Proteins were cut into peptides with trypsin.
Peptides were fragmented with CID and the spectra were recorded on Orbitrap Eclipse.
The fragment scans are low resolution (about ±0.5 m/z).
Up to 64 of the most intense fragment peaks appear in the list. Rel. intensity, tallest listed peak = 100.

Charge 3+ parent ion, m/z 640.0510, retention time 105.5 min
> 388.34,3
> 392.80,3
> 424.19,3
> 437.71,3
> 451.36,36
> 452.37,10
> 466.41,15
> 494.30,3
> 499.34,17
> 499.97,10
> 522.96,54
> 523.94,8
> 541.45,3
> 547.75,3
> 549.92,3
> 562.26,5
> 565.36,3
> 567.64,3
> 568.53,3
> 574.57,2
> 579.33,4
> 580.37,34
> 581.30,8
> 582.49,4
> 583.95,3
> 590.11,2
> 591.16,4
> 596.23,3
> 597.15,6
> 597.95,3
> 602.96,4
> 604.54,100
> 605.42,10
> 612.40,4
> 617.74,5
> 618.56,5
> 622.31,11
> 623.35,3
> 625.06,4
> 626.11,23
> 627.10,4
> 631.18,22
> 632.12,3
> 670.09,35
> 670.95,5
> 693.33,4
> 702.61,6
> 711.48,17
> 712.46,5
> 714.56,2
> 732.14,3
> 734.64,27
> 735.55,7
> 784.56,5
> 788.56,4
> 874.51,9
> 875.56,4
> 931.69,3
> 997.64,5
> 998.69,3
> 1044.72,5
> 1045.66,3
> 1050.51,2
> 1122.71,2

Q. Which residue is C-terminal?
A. K, lysine.

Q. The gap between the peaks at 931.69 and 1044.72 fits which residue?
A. The residue matching the gap of 113.03 is leucine or isoleucine (L/I), residue mass 113.08.

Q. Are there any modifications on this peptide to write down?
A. Yes, this peptide has a TMTpro tag on the N-terminus and a TMTpro tag on K11.

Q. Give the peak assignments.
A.
451.36  y1
452.37  y1 isotope
466.41  b6 2+
494.30  y5 2+
522.96  b7 2+
580.37  y2
581.30  y2 isotope
604.54  b8 2+
670.09  b9 2+
702.61  y9 2+
711.48  y3
712.46  y3 isotope
734.64  b10 2+
784.56  b5
874.51  y4
875.56  y4 isotope
931.69  b6
1044.72  b7
1045.66  b7 isotope

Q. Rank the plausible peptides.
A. [TMTpro]-LPGLVFLYMEK[TMTpro], confident, 99%

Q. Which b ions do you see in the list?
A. b5, b6, b7, b8, b9 and b10.

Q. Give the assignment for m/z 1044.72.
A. You are looking at b7 at m/z 1044.72, which corresponds to the first 7 residues (LPGLVFL), charge 1+.

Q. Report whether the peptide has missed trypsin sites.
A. Missed sites: 0.

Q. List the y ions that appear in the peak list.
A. y1, y2, y3, y4, y5 and y9.